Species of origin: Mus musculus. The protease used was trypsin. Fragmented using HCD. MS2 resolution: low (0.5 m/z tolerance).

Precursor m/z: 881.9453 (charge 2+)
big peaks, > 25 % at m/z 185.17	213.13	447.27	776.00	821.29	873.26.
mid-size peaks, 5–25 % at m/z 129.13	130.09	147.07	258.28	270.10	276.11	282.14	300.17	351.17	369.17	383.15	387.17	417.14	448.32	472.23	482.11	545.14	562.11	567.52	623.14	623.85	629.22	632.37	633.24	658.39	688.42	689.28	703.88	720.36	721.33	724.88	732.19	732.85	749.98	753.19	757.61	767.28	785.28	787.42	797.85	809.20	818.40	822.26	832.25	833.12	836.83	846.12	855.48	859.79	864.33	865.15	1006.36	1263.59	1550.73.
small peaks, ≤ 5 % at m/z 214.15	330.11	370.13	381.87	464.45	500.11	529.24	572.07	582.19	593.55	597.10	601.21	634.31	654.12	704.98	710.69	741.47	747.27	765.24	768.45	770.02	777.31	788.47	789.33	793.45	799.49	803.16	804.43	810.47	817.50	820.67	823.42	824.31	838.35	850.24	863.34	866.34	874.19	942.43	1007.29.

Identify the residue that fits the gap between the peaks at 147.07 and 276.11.
Difference 129.04, in line with glutamate (E) (residue mass 129.04).

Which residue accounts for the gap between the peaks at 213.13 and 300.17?
A gap of 87.04 fits serine (S), residue mass 87.03.

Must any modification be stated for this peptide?
Yes. Modification(s): carbamidomethylation on K8.

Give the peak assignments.
147.07	y1
276.11	y2
447.27	y4
562.11	y5
633.24	y6
720.36	y7
821.29	y8
1006.36	y9
1263.59	y11
632.37	y11++
689.28	y12++
732.19	y13++
1550.73	y14
776.00	y14++
832.25	y15++
213.13	b2
300.17	b3
387.17	b4
942.43	b8
129.13	y1-H2O
545.14	y5-NH3
282.14	b3-H2O
369.17	b4-H2O
185.17	a2
873.26	prec-H2O++
448.32	y4 M+1
721.33	y7 M+1
822.26	y8 M+1
1007.29	y9 M+1

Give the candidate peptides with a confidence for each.
1. VISSIEQK(+57.02)TSADGNEK	0.90

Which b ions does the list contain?
b2, b3, b4 and b8.

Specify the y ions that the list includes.
y1, y2, y4, y5, y6, y7, y8, y9, y11, y12, y13, y14 and y15.